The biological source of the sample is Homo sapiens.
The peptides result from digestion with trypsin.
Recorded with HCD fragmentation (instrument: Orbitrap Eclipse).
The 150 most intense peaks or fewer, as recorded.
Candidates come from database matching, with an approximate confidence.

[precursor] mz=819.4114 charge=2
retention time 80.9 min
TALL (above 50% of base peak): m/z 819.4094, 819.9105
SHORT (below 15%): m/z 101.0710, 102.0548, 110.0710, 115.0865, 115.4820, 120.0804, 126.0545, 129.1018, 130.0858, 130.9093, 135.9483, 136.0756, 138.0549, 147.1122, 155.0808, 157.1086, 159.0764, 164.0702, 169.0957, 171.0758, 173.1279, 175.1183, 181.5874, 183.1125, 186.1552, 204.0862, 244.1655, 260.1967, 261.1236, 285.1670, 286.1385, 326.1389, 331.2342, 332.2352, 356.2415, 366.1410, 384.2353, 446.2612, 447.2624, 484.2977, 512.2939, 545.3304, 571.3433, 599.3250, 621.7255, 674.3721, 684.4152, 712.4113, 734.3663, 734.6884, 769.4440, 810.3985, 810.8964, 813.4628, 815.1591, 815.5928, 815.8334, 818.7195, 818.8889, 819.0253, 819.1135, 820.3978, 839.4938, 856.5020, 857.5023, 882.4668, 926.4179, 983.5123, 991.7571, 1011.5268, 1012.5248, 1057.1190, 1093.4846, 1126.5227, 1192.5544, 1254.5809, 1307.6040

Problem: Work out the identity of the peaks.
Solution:
* 147.1122 = y1
* 260.1967 = y2
* 331.2342 = y3
* 446.2612 = y4
* 545.3304 = y5
* 674.3721 = y6
* 926.4179 = y8
* 1126.5227 = y10
* 1254.5809 = y11
* 285.1670 = b2
* 384.2353 = b3
* 512.2939 = b4
* 599.3250 = b5
* 712.4113 = b6
* 813.4628 = b7
* 1093.4846 = b9
* 1192.5544 = b10
* 1307.6040 = b11
* 129.1018 = y1-18
* 130.0858 = y1-17
* 356.2415 = a3
* 484.2977 = a4
* 684.4152 = a6
* 810.3985 = parent-18^2
* 810.8964 = parent-17^2
* 819.4094 = parent^2
* 286.1385 = VDA internal
* 101.0710 = imm(Q)
* 102.0548 = imm(E)
* 332.2352 = y3 M+1
* 447.2624 = y4 M+1
* 819.9105 = parent^2 M+1

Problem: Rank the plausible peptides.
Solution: RQVQSLTC(triox)EVDALK 90%

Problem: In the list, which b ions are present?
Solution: b2, b3, b4, b5, b6, b7, b9, b10 and b11.

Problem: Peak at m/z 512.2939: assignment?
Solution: m/z 512.2939 represents b4, namely the first 4 residues (RQVQ), charge 1+.

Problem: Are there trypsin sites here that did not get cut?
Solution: Missed cleavages: 1; C-terminal to R1.

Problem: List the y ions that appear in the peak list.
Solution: y1, y2, y3, y4, y5, y6, y8, y10 and y11.